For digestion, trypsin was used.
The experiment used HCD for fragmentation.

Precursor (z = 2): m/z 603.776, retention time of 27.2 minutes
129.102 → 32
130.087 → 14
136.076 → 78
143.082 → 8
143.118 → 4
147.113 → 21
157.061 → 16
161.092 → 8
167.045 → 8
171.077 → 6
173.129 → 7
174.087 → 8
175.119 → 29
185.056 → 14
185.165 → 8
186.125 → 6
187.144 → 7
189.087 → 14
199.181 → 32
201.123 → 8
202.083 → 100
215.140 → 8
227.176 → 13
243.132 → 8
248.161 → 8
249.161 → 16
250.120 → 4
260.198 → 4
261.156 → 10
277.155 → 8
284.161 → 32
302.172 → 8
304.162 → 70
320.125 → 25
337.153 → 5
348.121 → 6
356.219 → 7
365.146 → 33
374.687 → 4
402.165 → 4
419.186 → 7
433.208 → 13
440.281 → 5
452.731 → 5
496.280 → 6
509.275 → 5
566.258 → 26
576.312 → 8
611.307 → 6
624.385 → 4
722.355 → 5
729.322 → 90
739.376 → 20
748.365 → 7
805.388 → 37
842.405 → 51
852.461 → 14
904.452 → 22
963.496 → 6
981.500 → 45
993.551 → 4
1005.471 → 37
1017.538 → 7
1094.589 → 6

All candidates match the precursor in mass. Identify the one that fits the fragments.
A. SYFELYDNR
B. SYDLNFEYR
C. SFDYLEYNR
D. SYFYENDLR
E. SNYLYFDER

Candidate E. b and y ions that find a matching peak: 1 for A, 1 for B, 1 for C, 1 for D and 9 for E.

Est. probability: 99%
Annotated peaks:
136.076,Imm-Y
174.087,a2
175.119,y1
185.056,b2-NH3
202.083,b2
249.161,int YL-CO
277.155,int YL
304.162,y2
337.153,a3
348.121,b3-NH3
365.146,b3
402.165,y3-NH3
419.186,y3
566.258,y4
729.322,y5
842.405,y6
1005.471,y7
Probable second peptide in the scan: STLVGHDTFTK (2+, m/z 603.31): y1 147.113, b2 189.087, y2 248.161, b3 302.172, y4 496.280, y5 611.307, y6 748.365, y7 805.388, y8 904.452, y9 1017.538